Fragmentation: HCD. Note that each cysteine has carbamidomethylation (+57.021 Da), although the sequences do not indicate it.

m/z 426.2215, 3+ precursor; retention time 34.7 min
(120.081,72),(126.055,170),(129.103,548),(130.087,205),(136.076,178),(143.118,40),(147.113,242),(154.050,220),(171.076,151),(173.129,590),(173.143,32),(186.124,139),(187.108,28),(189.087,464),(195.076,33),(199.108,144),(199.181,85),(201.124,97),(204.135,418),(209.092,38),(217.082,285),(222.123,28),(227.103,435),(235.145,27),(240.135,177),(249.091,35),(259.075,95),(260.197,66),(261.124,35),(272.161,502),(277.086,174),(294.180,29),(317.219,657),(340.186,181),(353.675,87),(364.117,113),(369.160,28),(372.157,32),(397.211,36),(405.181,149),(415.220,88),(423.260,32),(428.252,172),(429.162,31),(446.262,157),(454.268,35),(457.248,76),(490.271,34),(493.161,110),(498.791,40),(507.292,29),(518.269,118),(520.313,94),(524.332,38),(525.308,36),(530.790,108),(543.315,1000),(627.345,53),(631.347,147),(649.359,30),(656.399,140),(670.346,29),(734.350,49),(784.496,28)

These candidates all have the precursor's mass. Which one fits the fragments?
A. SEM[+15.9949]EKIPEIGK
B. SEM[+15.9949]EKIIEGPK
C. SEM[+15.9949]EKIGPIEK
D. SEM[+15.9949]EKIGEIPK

Result: A, SEM[+15.9949]EKIPEIGK.

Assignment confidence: high, 99%
Ions assigned: 129.103: y1-18, 130.087: y1-17, 147.113: y1, 186.124: y2-18, 187.108: y2-17, 189.087: a2, 199.108: int PE-28, 204.135: y2, 209.092: int PE-18, 217.082: b2, 227.103: int PE, 249.091: int EM[+15.9949]-28, 259.075: int EM[+15.9949]-18, 272.161: y5^2+, 277.086: int EM[+15.9949], 317.219: y3, 340.186: int IPE, 364.117: b3, 397.211: y10^3+, 405.181: int M[+15.9949]EK, 428.252: y4-18, 429.162: b4-64, 446.262: y4, 493.161: b4, 498.791: y9-64^2+, 518.269: int M[+15.9949]EKI, 525.308: y5-18, 530.790: y9^2+, 543.315: y5, 656.399: y6, 670.346: b6-64, 784.496: y7